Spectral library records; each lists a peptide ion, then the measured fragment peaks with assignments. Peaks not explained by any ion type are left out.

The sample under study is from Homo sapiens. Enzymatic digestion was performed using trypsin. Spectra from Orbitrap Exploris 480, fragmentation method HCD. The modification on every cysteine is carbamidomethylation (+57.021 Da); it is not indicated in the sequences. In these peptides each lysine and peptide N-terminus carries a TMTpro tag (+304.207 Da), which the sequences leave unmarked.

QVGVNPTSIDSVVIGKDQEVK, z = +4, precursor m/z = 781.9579
305.21|65 = cleaved tag
433.27|39 = b1+
451.32|100 = y1+
532.34|10 = b2+
550.39|20 = y2+
589.36|24 = b3+
688.43|26 = b4+
706.42|14 = y7++
762.97|11 = y8++
802.47|53 = b5+
812.50|13 = y9++
Conf.: confident, 99%

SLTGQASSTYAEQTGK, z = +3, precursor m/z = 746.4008
136.08|65 = immonium Y
159.08|10 = int(TG)
173.09|6 = int(AE-CO)
186.09|25 = int(GQ)
201.09|11 = int(AE)
207.11|8 = int(YA-CO)
212.10|10 = int(QT-H2O)
230.11|6 = int(QT)
235.11|10 = int(YA)
237.12|10 = int(TY-CO)
240.10|16 = int(EQ-H2O)
258.11|10 = int(EQ)
265.12|8 = int(TY)
287.13|9 = int(TGQ)
305.21|20 = cleaved tag
360.22|8 = y4-H2O++
392.25|15 = b1+
451.32|27 = y1+
505.33|34 = b2+
508.34|100 = y2+
588.37|7 = b3-H2O+
606.38|62 = b3+
609.39|66 = y3+
663.40|28 = b4+
720.42|15 = y4-NH3+
737.45|26 = y4+
763.46|9 = a5+
791.46|67 = b5+
848.48|8 = y5-H2O+
862.49|40 = b6+
866.49|18 = y5+
937.53|15 = y6+
949.53|23 = b7+
1018.55|10 = b8-H2O+
1036.56|8 = b8+
1119.60|24 = b9-H2O+
1137.61|10 = b9+
Conf.: confident, 99%

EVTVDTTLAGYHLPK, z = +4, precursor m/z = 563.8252
110.07|43 = immonium H
136.08|9 = immonium Y
274.69|6 = y2++
305.21|18 = cleaved tag
358.15|12 = int(GYH)
406.26|6 = a1+
429.19|9 = int(AGYH)
434.26|39 = b1+
451.32|57 = y1+
505.33|5 = a2+
533.33|35 = b2+
548.37|100 = y2+
616.36|28 = b3-H2O+
634.37|40 = b3+
661.46|12 = y3+
733.44|8 = b4+
848.47|13 = b5+
Conf.: confident, 99%

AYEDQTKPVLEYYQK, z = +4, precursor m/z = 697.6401
136.08|100 = immonium Y
169.13|32 = int(PV-CO)
197.13|28 = int(PV)
215.14|3 = int(LE-CO)
243.13|10 = int(LE)
244.09|4 = int(DQ)
265.12|4 = int(YE-CO)
281.68|7 = y2-NH3++
292.13|4 = int(YQ)
293.11|3 = int(YE)
299.14|9 = int(YY-CO)
305.21|41 = cleaved tag
310.21|11 = int(PVL)
327.13|4 = int(YY)
348.26|4 = a1+
376.25|27 = b1+
439.25|12 = int(PVLE)
451.32|60 = y1+
516.35|10 = int(TK-H2O)
534.36|5 = int(TK)
539.31|38 = b2+
561.37|6 = y2-H2O+
562.35|23 = y2-NH3+
579.38|40 = y2+
629.43|3 = int(KPV)
640.36|3 = a3+
668.36|27 = b3+
713.89|11 = b7-H2O++
722.90|59 = b7++
742.44|23 = y3+
771.43|3 = b8++
783.38|27 = b4+
820.96|11 = b9++
877.50|5 = b10++
905.50|7 = y4+
911.44|8 = b5+
942.02|9 = b11++
1012.49|6 = b6+
1034.55|4 = y5+
Conf.: confident, 99%

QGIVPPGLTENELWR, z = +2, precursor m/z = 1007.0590
112.09|3 = immonium R-NH3
155.08|3 = int(PG)
158.09|4 = y1-NH3+
159.09|6 = immonium W
175.12|26 = y1+
244.09|4 = int(EN)
252.13|3 = int(PPG)
305.21|12 = cleaved tag
344.17|6 = y2-NH3+
361.20|7 = y2+
365.22|6 = int(PPGL)
405.28|13 = a1+
433.27|39 = b1+
466.27|4 = int(PPGLT)
474.28|15 = y3+
490.29|64 = b2+
575.38|50 = a3+
595.31|6 = int(PPGLTE)
603.33|4 = y4+
603.38|100 = b3+
656.34|6 = y11++
674.45|14 = a4+
700.34|6 = y5-NH3+
702.45|69 = b4+
717.37|21 = y5+
846.41|4 = y6+
947.46|6 = y7+
1060.54|3 = y8+
1117.56|12 = y9+
1214.62|18 = y10+
1293.66|10 = y11-H2O+
1294.65|26 = y11-NH3+
1311.67|98 = y11+
1410.74|20 = y12+
1523.82|4 = y13+
1524.82|4 = y13+ isotope
1580.84|15 = y14+
1581.85|17 = y14+ isotope
Conf.: confident, 99%